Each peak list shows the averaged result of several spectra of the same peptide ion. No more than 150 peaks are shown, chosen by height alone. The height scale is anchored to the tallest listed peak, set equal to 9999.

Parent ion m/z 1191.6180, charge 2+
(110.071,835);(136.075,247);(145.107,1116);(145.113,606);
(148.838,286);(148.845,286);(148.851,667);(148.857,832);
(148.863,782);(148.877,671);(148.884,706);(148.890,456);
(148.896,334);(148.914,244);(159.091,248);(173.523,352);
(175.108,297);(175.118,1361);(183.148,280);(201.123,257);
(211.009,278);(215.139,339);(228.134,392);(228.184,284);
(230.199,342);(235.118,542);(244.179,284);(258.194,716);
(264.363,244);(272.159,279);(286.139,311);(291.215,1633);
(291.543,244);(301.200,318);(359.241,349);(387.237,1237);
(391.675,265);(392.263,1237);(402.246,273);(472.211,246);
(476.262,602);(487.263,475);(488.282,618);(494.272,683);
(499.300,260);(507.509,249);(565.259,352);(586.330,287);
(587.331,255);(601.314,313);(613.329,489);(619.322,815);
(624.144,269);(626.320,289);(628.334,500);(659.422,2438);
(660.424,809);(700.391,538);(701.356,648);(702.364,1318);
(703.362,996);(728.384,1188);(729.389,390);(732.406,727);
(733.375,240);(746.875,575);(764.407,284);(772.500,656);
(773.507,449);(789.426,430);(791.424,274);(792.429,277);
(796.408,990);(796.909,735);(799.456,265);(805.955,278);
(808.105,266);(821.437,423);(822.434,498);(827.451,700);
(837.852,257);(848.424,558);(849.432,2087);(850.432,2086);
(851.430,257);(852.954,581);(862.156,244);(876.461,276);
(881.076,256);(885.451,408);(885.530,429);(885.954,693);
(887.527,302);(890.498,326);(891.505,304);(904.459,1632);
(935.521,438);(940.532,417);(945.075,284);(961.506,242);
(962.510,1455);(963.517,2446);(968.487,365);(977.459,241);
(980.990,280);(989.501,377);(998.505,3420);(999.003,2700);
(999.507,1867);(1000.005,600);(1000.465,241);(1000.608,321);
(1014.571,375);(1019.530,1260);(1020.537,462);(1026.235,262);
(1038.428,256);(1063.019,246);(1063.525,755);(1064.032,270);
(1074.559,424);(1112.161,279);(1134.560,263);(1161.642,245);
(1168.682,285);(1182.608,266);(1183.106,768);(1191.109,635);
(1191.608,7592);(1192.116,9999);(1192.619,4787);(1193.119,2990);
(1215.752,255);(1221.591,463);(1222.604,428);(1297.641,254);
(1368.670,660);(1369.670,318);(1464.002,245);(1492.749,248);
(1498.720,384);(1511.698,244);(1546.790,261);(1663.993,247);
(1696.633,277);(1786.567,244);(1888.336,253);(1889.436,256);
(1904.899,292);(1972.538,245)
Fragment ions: 175.118 [y1 +R], 565.259 [y4 +QMM], 791.424 [y6 +LL], 890.498 [y7 +V], 1019.530 [y8 +E], 1134.560 [y9 +D], 1221.591 [y10 +S], 1368.670 [y11 +F], 885.451 [y13++ +K[iTRAQ4plex]E], 998.505 [y15++ +PE], 1063.019 [y16++ +E], 258.194 [b1 +[iTRAQ4plex]-L], 387.237 [b2 +E], 613.329 [b4 +PE], 885.530 [b5 +K[iTRAQ4plex]], 1014.571 [b6 +E], 1161.642 [b7 +F], 1492.749 [b10 +SDE], 746.875 [b10++], 796.408 [b11++ +V], 852.954 [b12++ +L], 876.461 [y13-H2O++], 989.501 [y15-H2O++], 230.199 [a1], 359.241 [a2], 1182.608 [precursor-H2O++], 1183.106 [precursor-NH3++], 1191.608 [precursor++], 499.300 [internal PEK[iTRAQ4plex]], 628.334 [internal EPEK[iTRAQ4plex]], 145.107 [tag ion], 792.429 [y6 13C], 796.909 [b11++ 13C], 885.954 [y13++ 13C], 891.505 [y7 13C], 999.003 [y15++ 13C], 999.507 [y15++ 13C2], 1000.005 [y15++ 13C3], 1020.537 [y8 13C], 1192.116 [precursor++ 13C], 1192.619 [precursor++ 13C2], 1193.119 [precursor++ 13C3], 1222.604 [y10 13C], 1369.670 [y11 13C]
Interpretation: [iTRAQ4plex]-LEPEK[iTRAQ4plex]EFSDEVLLQMMR
Match probability: 99%
Modified residues: an iTRAQ 4-plex tag on the N-terminus and an iTRAQ 4-plex tag on K5 | Molecular formula: C99[13C]6H172N24[15N]2O32S2 | Theoretical neutral mass: 2381.2214 Da | Bond coverage: 13 of 16 | Order taken from the database: P3-E4, Q14-M16

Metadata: Biological source: Plasmodium falciparum. Dissociation method: HCD.